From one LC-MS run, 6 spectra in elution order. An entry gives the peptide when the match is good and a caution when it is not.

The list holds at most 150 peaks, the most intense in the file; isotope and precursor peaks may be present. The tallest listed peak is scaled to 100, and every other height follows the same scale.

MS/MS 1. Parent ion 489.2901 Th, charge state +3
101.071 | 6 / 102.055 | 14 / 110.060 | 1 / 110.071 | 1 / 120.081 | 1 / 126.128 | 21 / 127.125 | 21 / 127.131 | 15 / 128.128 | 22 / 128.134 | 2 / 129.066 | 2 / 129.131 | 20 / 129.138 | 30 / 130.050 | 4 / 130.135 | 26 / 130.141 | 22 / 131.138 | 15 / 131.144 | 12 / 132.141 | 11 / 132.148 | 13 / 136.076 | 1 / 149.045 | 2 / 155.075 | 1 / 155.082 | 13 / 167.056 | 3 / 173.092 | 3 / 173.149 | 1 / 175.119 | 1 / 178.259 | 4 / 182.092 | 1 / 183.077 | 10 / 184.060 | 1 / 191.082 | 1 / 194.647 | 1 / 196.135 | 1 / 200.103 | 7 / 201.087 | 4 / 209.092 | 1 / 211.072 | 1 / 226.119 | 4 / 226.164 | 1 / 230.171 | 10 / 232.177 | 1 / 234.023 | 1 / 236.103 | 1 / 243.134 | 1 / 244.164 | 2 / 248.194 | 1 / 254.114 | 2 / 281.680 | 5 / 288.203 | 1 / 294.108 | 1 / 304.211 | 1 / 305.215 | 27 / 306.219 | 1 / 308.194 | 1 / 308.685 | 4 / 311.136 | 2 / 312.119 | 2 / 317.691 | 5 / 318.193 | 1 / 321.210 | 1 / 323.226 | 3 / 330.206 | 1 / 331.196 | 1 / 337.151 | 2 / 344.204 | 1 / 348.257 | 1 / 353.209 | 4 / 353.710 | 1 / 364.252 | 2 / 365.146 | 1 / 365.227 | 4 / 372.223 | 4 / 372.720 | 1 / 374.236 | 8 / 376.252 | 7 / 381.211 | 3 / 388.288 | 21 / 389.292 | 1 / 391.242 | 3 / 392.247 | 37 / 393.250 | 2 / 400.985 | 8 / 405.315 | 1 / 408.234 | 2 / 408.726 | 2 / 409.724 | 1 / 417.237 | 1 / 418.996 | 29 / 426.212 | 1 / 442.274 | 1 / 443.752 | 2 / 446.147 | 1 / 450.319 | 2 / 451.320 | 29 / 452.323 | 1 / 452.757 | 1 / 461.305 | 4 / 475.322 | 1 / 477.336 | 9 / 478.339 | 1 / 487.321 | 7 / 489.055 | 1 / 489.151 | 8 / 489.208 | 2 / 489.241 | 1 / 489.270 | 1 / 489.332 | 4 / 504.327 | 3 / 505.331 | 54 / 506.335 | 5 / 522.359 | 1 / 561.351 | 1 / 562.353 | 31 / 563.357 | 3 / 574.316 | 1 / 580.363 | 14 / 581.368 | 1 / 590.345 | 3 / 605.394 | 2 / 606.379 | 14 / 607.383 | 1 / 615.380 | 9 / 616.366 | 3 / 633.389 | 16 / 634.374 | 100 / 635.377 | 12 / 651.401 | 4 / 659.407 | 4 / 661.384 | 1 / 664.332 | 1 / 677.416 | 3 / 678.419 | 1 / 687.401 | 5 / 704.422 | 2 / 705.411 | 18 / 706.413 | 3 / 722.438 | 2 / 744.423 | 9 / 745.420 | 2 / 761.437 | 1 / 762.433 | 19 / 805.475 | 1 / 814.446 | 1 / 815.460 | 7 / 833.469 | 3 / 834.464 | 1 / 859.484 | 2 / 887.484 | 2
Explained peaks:
- imm. Q, 101.071
- imm. E, 102.055
- tag reporter, 126.128
- tag reporter, 127.125
- tag reporter, 127.131
- tag reporter, 128.128
- tag reporter, 128.134
- tag reporter, 129.131
- tag reporter, 129.138
- tag reporter, 130.135
- tag reporter, 130.141
- tag reporter, 131.138
- tag reporter, 131.144
- tag reporter, 132.141
- tag reporter, 132.148
- internal-AE[Dehydrated]-CO, 155.082
- internal-EA-CO, 173.092
- internal-AE[Dehydrated], 183.077
- internal-AQ, 200.103
- internal-EA, 201.087
- y1++, 226.164
- internal-LE, 243.134
- y2++, 281.680
- intact tag, 305.215
- intact tag isotope, 306.219
- y3-H2O++, 308.194
- y3-NH3++, 308.685
- internal-QAE[Dehydrated], 311.136
- a1+, 364.252
- y4-H2O++, 372.223
- b1+, 392.247
- b1+ isotope, 393.250
- y5-NH3++, 408.234
- y1+, 451.320
- y1+ isotope, 452.323
- a2+, 477.336
- a2+ isotope, 478.339
- b2-H2O+, 487.321
- b2+, 505.331
- b2+ isotope, 506.335
- y2+, 562.353
- y2+ isotope, 563.357
- a3+, 606.379
- a3+ isotope, 607.383
- y3-H2O+, 615.380
- b3-H2O+, 616.366
- y3+, 633.389
- b3+, 634.374
- b3+ isotope, 635.377
- a4+, 677.416
- a4+ isotope, 678.419
- b4-H2O+, 687.401
- b4+, 705.411
- b4+ isotope, 706.413
- y4-NH3+, 744.423
- y4-NH3+ isotope, 745.420
- a5+, 805.475
- b5-H2O+, 815.460
- b5+, 833.469
- b6-NH3+, 887.484
What it could be:
  [TMTpro]-SLEAQAE[Dehydrated]K[TMTpro], probability 50%

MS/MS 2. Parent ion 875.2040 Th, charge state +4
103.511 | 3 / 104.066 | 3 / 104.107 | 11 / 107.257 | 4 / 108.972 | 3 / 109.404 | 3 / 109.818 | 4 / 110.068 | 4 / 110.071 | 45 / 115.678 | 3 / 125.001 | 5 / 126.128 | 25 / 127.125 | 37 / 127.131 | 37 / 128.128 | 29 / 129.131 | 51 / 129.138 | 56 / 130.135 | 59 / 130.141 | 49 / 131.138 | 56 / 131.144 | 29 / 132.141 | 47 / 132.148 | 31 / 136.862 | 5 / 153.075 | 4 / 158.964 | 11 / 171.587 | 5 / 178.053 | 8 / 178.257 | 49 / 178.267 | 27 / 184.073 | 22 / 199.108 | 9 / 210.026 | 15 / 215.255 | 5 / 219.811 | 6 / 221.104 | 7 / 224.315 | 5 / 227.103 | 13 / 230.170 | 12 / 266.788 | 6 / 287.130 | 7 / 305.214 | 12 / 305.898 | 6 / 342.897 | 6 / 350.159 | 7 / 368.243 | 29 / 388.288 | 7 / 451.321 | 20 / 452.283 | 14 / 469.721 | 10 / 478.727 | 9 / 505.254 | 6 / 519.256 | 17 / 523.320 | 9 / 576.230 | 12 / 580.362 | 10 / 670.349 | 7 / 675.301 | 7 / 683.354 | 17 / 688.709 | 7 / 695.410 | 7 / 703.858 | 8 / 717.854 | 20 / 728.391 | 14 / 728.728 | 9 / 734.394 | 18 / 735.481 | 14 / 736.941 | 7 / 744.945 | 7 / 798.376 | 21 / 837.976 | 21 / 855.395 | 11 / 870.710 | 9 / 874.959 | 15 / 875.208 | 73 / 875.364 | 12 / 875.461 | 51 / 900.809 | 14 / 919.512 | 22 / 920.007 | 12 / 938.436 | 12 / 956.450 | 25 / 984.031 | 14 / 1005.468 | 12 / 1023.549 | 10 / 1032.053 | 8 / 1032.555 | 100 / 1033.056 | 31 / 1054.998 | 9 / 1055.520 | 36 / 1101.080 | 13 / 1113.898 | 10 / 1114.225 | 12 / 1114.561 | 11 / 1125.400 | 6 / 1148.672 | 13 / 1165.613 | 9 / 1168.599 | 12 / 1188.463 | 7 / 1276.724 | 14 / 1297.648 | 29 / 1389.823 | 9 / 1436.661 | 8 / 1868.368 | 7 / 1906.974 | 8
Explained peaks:
- imm. H, 110.071
- tag reporter, 126.128
- tag reporter, 127.125
- tag reporter, 127.131
- tag reporter, 128.128
- tag reporter, 129.131
- tag reporter, 129.138
- tag reporter, 130.135
- tag reporter, 130.141
- tag reporter, 131.138
- tag reporter, 131.144
- tag reporter, 132.141
- tag reporter, 132.148
- internal-PE-CO, 199.108
- internal-PE, 227.103
- intact tag, 305.214
- y3++, 368.243
- y1+, 451.321
- b1+, 452.283
- b2+, 523.320
- internal-PEYGE, 576.230
- internal-PEYGEV, 675.301
- b3+, 683.354
- y15+++, 688.709
- y9++, 695.410
- b10++, 717.854
- y16+++, 734.394
- y3+, 735.481
- y10++, 744.945
- b4+, 798.376
- y12++, 837.976
- b5+, 855.395
- precursor-H2O++++, 870.710
- precursor++++, 875.208
- precursor++++ isotope, 875.461
- y21+++, 900.809
- y13++, 919.512
- y13++ isotope, 920.007
- b6-H2O+, 938.436
- b6+, 956.450
- y14++, 984.031
- b15++, 1005.468
- y15-H2O++, 1023.549
- y15++, 1032.555
- y15++ isotope, 1033.056
- b16++, 1054.998
- b7+, 1055.520
- y16++, 1101.080
- y7+, 1148.672
- y17++, 1165.613
- b8+, 1168.599
- y8+, 1276.724
- b9+, 1297.648
- y9+, 1389.823
What it could be:
  [TMTpro]-FAC[Carbamidomethyl]N[Deamidated]GTVIEHPEYGEVIQLQGDQRK[TMTpro], probability 99%

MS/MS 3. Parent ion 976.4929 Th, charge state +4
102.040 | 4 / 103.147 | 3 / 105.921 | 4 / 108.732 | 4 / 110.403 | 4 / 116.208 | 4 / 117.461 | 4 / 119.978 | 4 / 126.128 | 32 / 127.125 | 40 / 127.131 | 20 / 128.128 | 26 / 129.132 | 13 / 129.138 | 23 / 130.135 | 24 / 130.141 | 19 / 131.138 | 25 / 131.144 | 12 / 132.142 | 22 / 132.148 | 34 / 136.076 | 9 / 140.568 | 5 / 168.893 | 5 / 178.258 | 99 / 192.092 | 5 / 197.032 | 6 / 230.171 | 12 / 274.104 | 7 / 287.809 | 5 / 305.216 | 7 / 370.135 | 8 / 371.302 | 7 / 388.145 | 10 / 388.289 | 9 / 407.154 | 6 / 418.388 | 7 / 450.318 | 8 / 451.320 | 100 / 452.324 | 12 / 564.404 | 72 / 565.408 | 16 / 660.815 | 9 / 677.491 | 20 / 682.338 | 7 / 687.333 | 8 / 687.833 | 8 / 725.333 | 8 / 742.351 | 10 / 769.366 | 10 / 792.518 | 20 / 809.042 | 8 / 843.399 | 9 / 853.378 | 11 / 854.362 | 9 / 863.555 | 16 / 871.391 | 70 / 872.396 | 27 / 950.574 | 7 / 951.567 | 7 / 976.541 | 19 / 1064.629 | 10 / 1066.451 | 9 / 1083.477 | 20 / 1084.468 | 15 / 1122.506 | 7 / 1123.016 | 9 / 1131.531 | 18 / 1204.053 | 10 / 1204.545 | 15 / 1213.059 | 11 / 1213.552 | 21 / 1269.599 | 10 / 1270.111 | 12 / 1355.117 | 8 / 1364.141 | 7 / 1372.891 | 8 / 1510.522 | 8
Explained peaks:
- tag reporter, 126.128
- tag reporter, 127.125
- tag reporter, 127.131
- tag reporter, 128.128
- tag reporter, 129.132
- tag reporter, 129.138
- tag reporter, 130.135
- tag reporter, 130.141
- tag reporter, 131.138
- tag reporter, 131.144
- tag reporter, 132.142
- tag reporter, 132.148
- imm. Y, 136.076
- internal-DGT, 274.104
- intact tag, 305.216
- internal-NSAD, 388.145
- y1+, 451.320
- y1+ isotope, 452.324
- y2+, 564.404
- y2+ isotope, 565.408
- y3+, 677.491
- b6-NH3+, 725.333
- b6+, 742.351
- y4+, 792.518
- b19+++, 809.042
- a7+, 843.399
- b7-H2O+, 853.378
- b7-NH3+, 854.362
- y5+, 863.555
- b7+, 871.391
- b7+ isotope, 872.396
- y6+, 950.574
- y7+, 1064.629
- b9-NH3+, 1066.451
- b9+, 1083.477
- b18++, 1131.531
- b19-H2O++, 1204.053
- b19-H2O++ isotope, 1204.545
- b19++, 1213.059
- b19++ isotope, 1213.552
- b20++, 1269.599
- b20++ isotope, 1270.111
- b22-NH3++, 1355.117
What it could be:
  QREEQAEPDGTEDADK[TMTpro]SAYLMGLNSADLLK[TMTpro], probability 90%

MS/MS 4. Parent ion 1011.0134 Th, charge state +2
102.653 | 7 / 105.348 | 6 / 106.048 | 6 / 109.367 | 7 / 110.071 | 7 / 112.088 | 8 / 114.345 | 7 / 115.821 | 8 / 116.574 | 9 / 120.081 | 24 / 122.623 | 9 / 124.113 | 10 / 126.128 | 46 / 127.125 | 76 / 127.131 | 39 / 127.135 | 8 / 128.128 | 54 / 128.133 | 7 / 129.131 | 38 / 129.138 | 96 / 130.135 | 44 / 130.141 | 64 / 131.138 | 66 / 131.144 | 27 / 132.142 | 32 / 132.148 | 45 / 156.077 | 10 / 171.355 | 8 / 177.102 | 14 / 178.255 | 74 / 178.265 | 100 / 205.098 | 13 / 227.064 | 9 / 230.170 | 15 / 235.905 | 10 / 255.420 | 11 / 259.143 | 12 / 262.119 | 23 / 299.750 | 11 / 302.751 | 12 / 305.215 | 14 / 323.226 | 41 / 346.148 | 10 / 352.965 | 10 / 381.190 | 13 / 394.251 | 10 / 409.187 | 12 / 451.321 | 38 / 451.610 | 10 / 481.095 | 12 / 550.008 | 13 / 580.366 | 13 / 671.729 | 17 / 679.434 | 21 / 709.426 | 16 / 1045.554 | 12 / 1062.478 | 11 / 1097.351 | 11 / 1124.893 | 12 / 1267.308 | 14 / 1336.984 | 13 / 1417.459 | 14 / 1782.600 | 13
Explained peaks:
- imm. F, 120.081
- tag reporter, 126.128
- tag reporter, 127.125
- tag reporter, 127.131
- tag reporter, 127.135
- tag reporter, 128.128
- tag reporter, 128.133
- tag reporter, 129.131
- tag reporter, 129.138
- tag reporter, 130.135
- tag reporter, 130.141
- tag reporter, 131.138
- tag reporter, 131.144
- tag reporter, 132.142
- tag reporter, 132.148
- a2+, 177.102
- b2+, 205.098
- b3+, 262.119
- intact tag, 305.215
- a4+, 381.190
- b4+, 409.187
- y1+, 451.321
- y2+, 580.366
- y3+, 679.434
What it could be:
  GFGFVTFENEDVVEK[TMTpro], probability 90%

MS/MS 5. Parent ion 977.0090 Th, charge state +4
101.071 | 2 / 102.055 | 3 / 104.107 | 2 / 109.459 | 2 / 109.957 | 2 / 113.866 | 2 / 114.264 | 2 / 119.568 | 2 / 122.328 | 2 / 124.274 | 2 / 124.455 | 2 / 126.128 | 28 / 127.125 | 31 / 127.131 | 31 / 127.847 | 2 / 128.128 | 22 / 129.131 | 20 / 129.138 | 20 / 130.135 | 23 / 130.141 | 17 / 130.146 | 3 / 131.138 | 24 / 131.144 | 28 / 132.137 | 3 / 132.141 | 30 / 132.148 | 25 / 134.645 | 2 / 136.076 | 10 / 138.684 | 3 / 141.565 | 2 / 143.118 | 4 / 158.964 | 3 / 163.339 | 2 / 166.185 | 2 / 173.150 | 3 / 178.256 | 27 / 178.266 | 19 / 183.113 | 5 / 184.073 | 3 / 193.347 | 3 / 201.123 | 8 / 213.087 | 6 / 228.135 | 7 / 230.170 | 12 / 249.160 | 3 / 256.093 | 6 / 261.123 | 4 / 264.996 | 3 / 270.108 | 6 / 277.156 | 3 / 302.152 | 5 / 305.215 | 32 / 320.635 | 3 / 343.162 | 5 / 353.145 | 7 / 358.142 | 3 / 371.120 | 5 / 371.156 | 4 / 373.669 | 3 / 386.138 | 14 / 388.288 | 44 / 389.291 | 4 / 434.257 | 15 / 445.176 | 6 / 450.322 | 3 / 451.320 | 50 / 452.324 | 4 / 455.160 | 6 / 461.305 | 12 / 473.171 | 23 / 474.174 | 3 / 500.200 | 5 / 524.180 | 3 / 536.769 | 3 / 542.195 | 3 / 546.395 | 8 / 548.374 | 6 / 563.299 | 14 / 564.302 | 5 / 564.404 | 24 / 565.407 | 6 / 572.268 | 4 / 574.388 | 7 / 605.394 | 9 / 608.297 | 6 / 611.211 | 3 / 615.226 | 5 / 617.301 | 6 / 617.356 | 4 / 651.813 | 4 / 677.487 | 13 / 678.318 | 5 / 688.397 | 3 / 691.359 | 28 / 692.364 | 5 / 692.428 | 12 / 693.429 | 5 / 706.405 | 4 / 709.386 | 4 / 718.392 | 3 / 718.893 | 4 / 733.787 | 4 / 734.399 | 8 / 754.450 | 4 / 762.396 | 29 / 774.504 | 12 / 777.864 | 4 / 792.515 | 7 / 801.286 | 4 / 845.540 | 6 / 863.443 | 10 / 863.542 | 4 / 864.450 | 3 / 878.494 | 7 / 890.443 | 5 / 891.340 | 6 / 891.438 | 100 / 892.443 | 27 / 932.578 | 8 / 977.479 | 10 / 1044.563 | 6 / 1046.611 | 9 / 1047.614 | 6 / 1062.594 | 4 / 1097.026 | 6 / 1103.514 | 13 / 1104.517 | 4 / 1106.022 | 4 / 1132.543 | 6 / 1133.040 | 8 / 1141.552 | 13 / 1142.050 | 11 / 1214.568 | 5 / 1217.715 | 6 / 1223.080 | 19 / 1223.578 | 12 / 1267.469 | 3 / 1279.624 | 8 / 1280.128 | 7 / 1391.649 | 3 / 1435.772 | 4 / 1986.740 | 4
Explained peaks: none
What it could be: no reliable match

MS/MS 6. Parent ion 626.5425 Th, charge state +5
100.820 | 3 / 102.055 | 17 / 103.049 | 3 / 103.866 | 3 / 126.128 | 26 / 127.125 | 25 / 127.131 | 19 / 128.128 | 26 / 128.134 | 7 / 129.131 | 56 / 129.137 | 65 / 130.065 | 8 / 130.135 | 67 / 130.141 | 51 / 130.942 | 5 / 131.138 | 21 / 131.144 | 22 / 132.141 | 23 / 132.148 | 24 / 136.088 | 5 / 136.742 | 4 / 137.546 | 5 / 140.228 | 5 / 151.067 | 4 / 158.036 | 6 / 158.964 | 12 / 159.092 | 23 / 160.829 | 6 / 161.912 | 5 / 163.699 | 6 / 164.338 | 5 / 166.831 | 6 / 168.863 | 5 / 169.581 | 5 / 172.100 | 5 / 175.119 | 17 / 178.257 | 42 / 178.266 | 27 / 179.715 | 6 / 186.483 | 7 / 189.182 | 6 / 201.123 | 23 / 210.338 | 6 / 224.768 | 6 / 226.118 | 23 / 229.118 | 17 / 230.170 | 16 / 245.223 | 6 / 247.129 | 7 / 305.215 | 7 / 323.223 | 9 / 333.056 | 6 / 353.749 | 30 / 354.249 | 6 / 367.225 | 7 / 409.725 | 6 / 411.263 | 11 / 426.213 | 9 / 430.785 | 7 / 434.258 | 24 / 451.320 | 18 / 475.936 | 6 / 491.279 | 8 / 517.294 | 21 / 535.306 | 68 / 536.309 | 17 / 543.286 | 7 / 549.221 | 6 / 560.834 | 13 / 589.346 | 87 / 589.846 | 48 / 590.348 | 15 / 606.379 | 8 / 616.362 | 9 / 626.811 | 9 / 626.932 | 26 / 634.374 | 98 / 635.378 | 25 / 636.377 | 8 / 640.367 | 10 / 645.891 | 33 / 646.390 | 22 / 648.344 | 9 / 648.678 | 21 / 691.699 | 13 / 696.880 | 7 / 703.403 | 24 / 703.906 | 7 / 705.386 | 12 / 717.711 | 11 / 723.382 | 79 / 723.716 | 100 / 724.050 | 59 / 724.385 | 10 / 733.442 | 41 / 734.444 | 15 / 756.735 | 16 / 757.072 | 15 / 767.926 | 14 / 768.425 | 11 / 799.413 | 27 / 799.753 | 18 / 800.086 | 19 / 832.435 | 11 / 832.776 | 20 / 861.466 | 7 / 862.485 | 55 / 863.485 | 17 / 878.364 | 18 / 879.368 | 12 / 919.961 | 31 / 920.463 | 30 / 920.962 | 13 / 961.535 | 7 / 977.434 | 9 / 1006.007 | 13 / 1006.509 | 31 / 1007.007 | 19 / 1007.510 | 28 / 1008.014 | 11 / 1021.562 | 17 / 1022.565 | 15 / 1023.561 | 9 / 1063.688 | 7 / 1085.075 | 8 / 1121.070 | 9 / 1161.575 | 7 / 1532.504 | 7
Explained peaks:
- imm. E, 102.055
- tag reporter, 126.128
- tag reporter, 127.125
- tag reporter, 127.131
- tag reporter, 128.128
- tag reporter, 128.134
- tag reporter, 129.131
- tag reporter, 129.137
- tag reporter, 130.135
- tag reporter, 130.141
- tag reporter, 131.138
- tag reporter, 131.144
- tag reporter, 132.141
- tag reporter, 132.148
- imm. W, 159.092
- y1+, 175.119
- internal-TV, 201.123
- internal-PQ, 226.118
- internal-VE, 229.118
- intact tag, 305.215
- y3++, 353.749
- y3++ isotope, 354.249
- y4++, 411.263
- b1+, 434.258
- b2-H2O+, 517.294
- b2+, 535.306
- b2+ isotope, 536.309
- y7++, 560.834
- y8++, 589.346
- y8++ isotope, 589.846
- y8++ 2nd isotope, 590.348
- a3+, 606.379
- b3-H2O+, 616.362
- b3+, 634.374
- b3+ isotope, 635.378
- b3+ 2nd isotope, 636.377
- y9++, 645.891
- y9++ isotope, 646.390
- y14+++, 648.344
- y14+++ isotope, 648.678
- y10++, 703.403
- y10++ isotope, 703.906
- y16+++, 723.382
- y16+++ isotope, 723.716
- y16+++ 2nd isotope, 724.050
- y16+++ 3rd isotope, 724.385
- b4+, 733.442
- b4+ isotope, 734.444
- y18+++, 799.413
- y18+++ isotope, 799.753
- y18+++ 2nd isotope, 800.086
- y19+++, 832.435
- y19+++ isotope, 832.776
- b5+, 862.485
- b5+ isotope, 863.485
What it could be:
  [TMTpro]-ETVVEVPQVTWEDIGGLEDVK[TMTpro]R with a sodium ion in place of a proton (+21.982 Da); the site is not settled, probability 90%

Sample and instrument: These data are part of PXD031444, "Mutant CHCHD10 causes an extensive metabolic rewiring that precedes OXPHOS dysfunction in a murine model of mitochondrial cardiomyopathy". The sample was obtained from Mus musculus. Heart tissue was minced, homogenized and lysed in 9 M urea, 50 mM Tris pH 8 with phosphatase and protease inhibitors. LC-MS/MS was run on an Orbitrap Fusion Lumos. Protease used: trypsin. Acquisition: HCD on Orbitrap Fusion Lumos.